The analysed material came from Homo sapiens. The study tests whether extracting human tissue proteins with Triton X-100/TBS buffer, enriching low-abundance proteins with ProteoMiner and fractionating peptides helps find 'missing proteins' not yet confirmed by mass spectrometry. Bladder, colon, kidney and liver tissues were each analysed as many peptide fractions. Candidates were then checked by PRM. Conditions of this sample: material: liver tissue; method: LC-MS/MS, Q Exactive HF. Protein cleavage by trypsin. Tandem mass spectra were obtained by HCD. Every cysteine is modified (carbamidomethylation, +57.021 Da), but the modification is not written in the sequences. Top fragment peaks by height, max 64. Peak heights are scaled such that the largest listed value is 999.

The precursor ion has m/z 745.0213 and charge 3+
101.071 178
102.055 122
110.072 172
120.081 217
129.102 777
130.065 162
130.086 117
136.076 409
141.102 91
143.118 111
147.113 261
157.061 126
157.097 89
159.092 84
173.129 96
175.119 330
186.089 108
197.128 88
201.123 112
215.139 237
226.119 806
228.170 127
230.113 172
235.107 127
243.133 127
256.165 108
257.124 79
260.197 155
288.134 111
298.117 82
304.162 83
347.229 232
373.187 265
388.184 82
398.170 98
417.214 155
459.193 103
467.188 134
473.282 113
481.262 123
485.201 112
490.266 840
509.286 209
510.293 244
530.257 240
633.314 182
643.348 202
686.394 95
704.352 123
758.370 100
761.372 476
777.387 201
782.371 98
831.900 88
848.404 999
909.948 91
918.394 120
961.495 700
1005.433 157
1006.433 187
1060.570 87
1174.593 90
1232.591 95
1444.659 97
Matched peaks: {"175.12": "y1+", "473.28": "y4+", "633.31": "y5+", "704.35": "y6+", "761.37": "y7+", "848.40": "y8+", "961.50": "y9+", "1174.59": "y11+", "243.13": "b2+", "102.06": "a1+", "215.14": "a2+", "257.12": "internal AAN", "101.07": "immonium Q"}
Best candidate: ELSEN[Deamidated]SQQAANVLSGACGLQR
Confidence in the match: possible
Alternative assignments: ELSENSQQ[Deamidated]AANVLSGACGLQR, unlikely; ELSENSQ[Deamidated]QAANVLSGACGLQR, unlikely
Too few site-determining ions to place the modification firmly.
Source protein: Acyl-coenzyme A synthetase ACSM2A, mitochondrial (ACSM2A, Q08AH3); Position in protein: 85-105; Observed mass: 2232.042 Da